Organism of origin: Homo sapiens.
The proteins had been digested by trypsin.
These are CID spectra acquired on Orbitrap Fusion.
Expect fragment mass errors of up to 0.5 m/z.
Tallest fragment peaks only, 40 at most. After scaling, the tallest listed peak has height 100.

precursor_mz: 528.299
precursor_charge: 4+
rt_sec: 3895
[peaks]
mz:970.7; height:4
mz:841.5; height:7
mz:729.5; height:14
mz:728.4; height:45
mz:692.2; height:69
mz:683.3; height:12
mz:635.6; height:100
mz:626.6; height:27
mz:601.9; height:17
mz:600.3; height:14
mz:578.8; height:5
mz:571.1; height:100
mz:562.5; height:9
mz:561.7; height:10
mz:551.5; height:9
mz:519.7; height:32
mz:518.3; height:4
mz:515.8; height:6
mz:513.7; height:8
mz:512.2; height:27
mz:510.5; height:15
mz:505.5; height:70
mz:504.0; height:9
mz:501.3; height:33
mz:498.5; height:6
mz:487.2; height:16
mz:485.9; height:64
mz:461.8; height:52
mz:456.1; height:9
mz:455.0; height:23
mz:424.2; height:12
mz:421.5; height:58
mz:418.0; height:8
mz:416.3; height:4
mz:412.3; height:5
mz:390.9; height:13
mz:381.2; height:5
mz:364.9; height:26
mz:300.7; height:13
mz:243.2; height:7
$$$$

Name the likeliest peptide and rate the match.
[+229.1629]-AADLQLEMTQK[+42.0106]PHK[+229.1629] (confident)

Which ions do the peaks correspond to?
- b4++, 300.7
- b5++, 364.9
- y7+++, 381.2
- y4++, 390.9
- y8+++, 424.2
- y5++, 455.0
- y9+++, 461.8
- b7++, 485.9
- b3+, 487.2
- y6++, 505.5
- b8++, 551.5
- y7++, 571.1
- b4+, 600.3
- b9++, 601.9
- y8++, 635.6
- y9++, 692.2
- b5+, 728.4
- b5+ isotope, 729.5
- b6+, 841.5
- b7+, 970.7

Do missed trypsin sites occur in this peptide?
No.